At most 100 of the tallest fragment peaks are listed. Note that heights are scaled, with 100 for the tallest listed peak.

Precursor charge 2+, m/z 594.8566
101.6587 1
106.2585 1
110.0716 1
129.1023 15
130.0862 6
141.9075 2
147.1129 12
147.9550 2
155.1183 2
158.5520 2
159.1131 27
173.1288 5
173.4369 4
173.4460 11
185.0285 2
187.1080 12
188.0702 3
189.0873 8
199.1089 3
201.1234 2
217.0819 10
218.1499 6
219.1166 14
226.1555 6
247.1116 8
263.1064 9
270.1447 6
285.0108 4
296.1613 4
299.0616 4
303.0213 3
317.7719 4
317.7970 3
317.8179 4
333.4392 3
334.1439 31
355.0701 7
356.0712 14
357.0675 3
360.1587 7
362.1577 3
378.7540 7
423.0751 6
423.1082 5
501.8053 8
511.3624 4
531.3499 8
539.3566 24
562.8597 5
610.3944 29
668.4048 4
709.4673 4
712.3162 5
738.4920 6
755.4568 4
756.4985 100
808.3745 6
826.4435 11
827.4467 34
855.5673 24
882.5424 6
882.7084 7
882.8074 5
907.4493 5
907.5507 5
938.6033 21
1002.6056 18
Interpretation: SVM[Oxidation]VPKSILAK
Posterior probability: 0.99
Alternative assignments: none close
Modifications: oxidation on M3; Elemental formula: C53H97N13O15S; Protein's organism: Homo sapiens; Order not fixed by the main ion series: S1-V2, P5-K6, S7-L9
Assigned peaks:
129.1023 → y1-H2O
130.0862 → y1-NH3
147.1129 → y1
159.1131 → a2
187.1080 → b2
201.1234 → y2-NH3
218.1499 → y2
219.1166 → int. VM[Oxidation]-CO
226.1555 → int. PK
247.1116 → int. VM[Oxidation]
270.1447 → b3-CH4SO
334.1439 → b3
378.7540 → y7^2
501.8053 → y9^2
531.3499 → y5
539.3566 → int. PKSIL
562.8597 → precursor-CH4SO^2
610.3944 → int. PKSILA
738.4920 → y7-H2O
756.4985 → y7
855.5673 → y8
938.6033 → y9-CH4SO
1002.6056 → y9

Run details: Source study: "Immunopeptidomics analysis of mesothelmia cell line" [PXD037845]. The sample under study is from Homo sapiens. Prep note: protease digestion skipped. Instrument = Orbitrap Fusion.